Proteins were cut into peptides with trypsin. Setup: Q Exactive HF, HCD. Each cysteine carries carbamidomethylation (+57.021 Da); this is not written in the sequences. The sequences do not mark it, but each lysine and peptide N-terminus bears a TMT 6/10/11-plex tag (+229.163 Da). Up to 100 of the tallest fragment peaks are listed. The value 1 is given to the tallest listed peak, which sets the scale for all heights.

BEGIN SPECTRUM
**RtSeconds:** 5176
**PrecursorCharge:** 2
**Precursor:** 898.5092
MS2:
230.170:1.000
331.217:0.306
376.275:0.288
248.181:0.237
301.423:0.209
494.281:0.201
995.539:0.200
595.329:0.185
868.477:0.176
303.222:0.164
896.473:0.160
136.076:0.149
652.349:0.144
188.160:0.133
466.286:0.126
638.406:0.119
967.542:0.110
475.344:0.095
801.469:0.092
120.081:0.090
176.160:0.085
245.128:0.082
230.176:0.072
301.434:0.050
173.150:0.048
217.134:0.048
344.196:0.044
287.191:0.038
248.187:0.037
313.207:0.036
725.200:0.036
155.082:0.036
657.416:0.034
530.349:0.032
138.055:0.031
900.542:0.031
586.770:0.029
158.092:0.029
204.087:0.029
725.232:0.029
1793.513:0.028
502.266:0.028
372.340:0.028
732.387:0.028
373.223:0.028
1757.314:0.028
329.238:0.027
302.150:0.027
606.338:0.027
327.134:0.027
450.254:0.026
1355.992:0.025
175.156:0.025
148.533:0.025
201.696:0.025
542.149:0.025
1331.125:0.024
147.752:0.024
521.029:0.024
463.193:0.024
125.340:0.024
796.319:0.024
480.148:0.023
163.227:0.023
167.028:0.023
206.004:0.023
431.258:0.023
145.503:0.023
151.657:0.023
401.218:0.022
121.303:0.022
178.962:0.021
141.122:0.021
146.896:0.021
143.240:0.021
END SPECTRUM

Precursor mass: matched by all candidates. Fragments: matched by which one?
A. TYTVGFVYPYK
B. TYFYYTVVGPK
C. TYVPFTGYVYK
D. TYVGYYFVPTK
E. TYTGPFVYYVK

E
b and y ion matches: 4 for A, 4 for B, 6 for C, 3 for D and 11 for E.

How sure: very strong
Marked peaks: y1 (376.275) | y2 (475.344) | y3 (638.406) | y4 (801.469) | y5 (900.542) | b1 (331.217) | b2 (494.281) | b3 (595.329) | b4 (652.349) | b6 (896.473) | b7 (995.539) | a1 (303.222) | a2 (466.286) | a6 (868.477) | a7 (967.542) | GPF internal (302.150) | PFV internal (344.196) | GPFV internal (401.218) | imm. F (120.081) | imm. Y (136.076) | tag ion (230.170)